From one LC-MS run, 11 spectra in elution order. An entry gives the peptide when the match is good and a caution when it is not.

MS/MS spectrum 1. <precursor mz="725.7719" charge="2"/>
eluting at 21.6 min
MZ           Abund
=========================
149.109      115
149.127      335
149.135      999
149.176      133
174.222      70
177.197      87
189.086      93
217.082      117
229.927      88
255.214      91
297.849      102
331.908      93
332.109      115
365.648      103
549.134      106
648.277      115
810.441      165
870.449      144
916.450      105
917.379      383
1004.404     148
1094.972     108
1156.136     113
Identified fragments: 917.379 [y8], 1004.404 [y9], 217.082 [b2], 648.277 [y5], 332.109 [b3], 189.086 [a2]
Possible peptides:
* SEDDSPGDESC[+57.0215]PR (confidence 90%)
Calculated mass: 1449.5314 Da
Precursor error: -1.5 ppm
Share of listed intensity explained: 25%
Backbone bonds with an ion: 5 of 12
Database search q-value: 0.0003
Protein's organism: Homo sapiens

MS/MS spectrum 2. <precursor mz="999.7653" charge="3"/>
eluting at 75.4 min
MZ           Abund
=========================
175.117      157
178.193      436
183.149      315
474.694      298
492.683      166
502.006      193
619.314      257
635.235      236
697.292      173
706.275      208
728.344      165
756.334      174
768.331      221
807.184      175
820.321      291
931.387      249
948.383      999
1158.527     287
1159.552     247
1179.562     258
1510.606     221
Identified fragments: 948.383 [b8], 474.694 [b8++], 820.321 [b7], 1158.527 [b10], 931.387 [y7], 635.235 [b5], 1510.606 [y11], 768.331 [y6], 706.275 [b6], 697.292 [y5]
Possible peptides:
* RSM[+15.9949]DEANQPLLTDQYQC[+57.0215]YAEEYEK (confidence 90%)
Calculated mass: 2996.2804 Da
Precursor error: -2.1 ppm
Share of listed intensity explained: 56%
Backbone bonds with an ion: 9 of 23
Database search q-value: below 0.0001
Protein's organism: Homo sapiens

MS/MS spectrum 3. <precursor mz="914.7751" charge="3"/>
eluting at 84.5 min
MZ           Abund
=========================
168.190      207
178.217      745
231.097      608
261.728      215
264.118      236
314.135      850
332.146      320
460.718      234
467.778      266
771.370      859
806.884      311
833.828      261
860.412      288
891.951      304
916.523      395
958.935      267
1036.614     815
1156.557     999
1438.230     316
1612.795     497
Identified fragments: 1156.557 [y21++], 314.135 [b3-H2O], 231.097 [b2], 1612.795 [y15], 916.523 [y8], 332.146 [b3], 806.884 [y15++]
Possible peptides:
* TETVPPFQETPAGSSC[+57.0215]HLNNLLSSR (confidence 60%)

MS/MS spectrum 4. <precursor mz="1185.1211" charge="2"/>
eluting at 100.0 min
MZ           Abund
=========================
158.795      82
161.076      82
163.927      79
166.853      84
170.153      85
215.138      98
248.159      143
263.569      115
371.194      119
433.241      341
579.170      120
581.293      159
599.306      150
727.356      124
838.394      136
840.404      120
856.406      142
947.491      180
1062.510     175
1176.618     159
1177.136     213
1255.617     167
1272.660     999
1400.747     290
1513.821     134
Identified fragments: 1272.660 [y11], 433.241 [y4], 1400.747 [y12], 947.491 [y8], 1062.510 [y9], 1255.617 [y11-NH3], 581.293 [b5-H2O], 1176.618 [parent-NH3++], 599.306 [b5], 248.159 [y2], 856.406 [b7], 838.394 [b7-H2O], 1513.821 [y13], 727.356 [b6], 215.138 [a2]
Possible peptides:
* ELENLQELKPLDQC[+57.0215]LIGQTK (confidence 90%)
Calculated mass: 2368.2308 Da
Precursor error: -1.3 ppm
Share of listed intensity explained: 76%
Backbone bonds with an ion: 9 of 19
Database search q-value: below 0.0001
Protein's organism: Homo sapiens

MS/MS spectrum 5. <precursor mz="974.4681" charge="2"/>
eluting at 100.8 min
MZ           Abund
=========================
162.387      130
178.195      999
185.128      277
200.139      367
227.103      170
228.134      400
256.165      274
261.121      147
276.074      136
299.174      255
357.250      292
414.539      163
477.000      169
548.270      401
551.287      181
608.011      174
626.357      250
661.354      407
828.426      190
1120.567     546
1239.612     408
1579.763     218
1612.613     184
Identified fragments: 1120.567 [y10], 661.354 [y6], 548.270 [y5], 228.134 [b2], 200.139 [a2], 299.174 [b3]
Possible peptides:
* NLADEDAVSC[+57.0215]LVLGTENK (confidence 90%)
Calculated mass: 1946.9255 Da
Precursor error: -2.0 ppm
Share of listed intensity explained: 35%
Backbone bonds with an ion: 5 of 17
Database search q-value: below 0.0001
Protein's organism: Homo sapiens

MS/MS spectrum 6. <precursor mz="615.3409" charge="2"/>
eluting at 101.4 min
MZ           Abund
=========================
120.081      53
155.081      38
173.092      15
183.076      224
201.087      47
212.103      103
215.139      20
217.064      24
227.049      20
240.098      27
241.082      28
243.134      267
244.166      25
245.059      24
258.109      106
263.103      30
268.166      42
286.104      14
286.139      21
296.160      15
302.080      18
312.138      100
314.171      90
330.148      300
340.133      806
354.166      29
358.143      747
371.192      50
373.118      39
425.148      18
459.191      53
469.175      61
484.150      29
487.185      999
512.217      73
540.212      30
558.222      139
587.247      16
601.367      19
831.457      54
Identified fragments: 831.457 [y7], 120.081 [immonium F], 244.166 [y2], 286.139 [b3], 601.367 [y5]
Possible peptides:
* GDLITEPFLPK (confidence 90%)
Calculated mass: 1228.6703 Da
Precursor error: -2.5 ppm
Share of listed intensity explained: 4%
Backbone bonds with an ion: 4 of 10
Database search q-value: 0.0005
Protein's organism: Homo sapiens

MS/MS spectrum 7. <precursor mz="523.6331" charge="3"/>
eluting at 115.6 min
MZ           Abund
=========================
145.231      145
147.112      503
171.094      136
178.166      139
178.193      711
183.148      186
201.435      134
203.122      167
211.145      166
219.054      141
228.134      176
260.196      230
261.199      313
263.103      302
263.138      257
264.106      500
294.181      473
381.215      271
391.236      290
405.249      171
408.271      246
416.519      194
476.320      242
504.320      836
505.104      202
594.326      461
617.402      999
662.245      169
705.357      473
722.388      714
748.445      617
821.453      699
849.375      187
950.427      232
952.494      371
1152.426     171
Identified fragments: 617.402 [b6], 504.320 [b5], 722.388 [y6], 821.453 [y7], 748.445 [b7], 147.112 [y1], 705.357 [y6-NH3], 294.181 [y2], 594.326 [y5], 952.494 [y8], 391.236 [PPPV internal], 381.215 [y3], 183.148 [a2], 228.134 [VQ internal], 405.249 [b4], 211.145 [b2]
Possible peptides:
* IPPPVIMVQNVSFK (confidence 99%)
Calculated mass: 1567.8796 Da
Precursor error: -1.4 ppm
Share of listed intensity explained: 61%
Backbone bonds with an ion: 10 of 13
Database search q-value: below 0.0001
Protein's organism: Homo sapiens

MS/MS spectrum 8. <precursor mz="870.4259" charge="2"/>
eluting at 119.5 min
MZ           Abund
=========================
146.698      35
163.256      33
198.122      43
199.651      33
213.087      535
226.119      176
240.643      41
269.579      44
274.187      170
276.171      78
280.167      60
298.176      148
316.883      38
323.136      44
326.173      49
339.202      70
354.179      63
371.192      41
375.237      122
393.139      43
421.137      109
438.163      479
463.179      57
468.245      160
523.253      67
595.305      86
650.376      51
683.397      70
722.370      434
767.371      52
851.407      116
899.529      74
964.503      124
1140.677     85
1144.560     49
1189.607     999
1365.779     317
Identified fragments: 1189.607 [y10], 213.087 [PD internal], 438.163 [b4], 722.370 [y6], 226.119 [PQ internal], 468.245 [PQLE internal], 964.503 [y8], 851.407 [y7], 421.137 [b4-NH3], 595.305 [y10++], 339.202 [IPQ internal], 463.179 [PSDY internal], 323.136 [b3], 198.122 [PQ-CO internal], 371.192 [QLE internal]
Possible peptides:
* [-17.0265]-QNPDIPQLEPSDYLK (confidence 90%)
Calculated mass: 1738.8414 Da
Precursor error: -2.4 ppm
Share of listed intensity explained: 67%
Backbone bonds with an ion: 6 of 14
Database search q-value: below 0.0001
Protein's organism: Homo sapiens
Probably co-isolated: FKVPQQILQGLVDVR/2 at m/z 870.51, with 274.187 [y2], 276.171 [b2], 375.237 [b3], 899.529 [y8], 1140.677 [y10], 1365.779 [y12]

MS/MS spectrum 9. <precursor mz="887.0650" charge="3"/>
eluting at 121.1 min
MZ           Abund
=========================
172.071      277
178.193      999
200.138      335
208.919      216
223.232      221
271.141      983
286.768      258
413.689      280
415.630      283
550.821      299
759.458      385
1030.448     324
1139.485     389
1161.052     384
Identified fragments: 271.141 [b3], 1030.448 [y8], 172.071 [b2]
Possible peptides:
* NGVLPDC[+57.0215]LTDGSDVVSDLEHEEMK (confidence 60%)

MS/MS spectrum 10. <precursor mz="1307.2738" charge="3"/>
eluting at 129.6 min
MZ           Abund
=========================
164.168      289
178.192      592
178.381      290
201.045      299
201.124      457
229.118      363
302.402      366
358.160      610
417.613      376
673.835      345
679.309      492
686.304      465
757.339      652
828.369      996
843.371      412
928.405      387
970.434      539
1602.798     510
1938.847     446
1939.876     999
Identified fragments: 828.369 [b9], 757.339 [b8], 358.160 [b3], 679.309 [y6], 686.304 [b7], 201.124 [a2], 1938.847 [y16], 229.118 [b2]
Possible peptides:
* DLEAADAAALQAGNGEEEILPHC[+57.0215]NLQVFTYTC[+57.0215]DVGK (confidence 60%)

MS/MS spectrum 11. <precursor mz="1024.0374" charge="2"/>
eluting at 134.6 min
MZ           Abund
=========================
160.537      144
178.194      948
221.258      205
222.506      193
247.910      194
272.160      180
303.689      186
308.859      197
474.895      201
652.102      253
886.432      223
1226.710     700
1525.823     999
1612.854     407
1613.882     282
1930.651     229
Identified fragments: 1525.823 [y14], 1226.710 [y11], 1612.854 [y15], 272.160 [b3]
Possible peptides:
* SALYSPSDPLTLLQADTVR (confidence 60%)

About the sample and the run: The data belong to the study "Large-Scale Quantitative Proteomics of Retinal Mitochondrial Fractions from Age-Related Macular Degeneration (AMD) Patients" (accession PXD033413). This one is from Homo sapiens. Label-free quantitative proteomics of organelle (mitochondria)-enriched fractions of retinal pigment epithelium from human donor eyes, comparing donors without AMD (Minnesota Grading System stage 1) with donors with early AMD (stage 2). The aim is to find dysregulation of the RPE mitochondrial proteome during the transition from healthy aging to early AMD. Recorded for this sample: material: retinal pigment epithelium, organelle-enriched fraction; clinical group: no AMD (Minnesota Grading System stage 1). The protease here was trypsin. The data come from Orbitrap Fusion Lumos.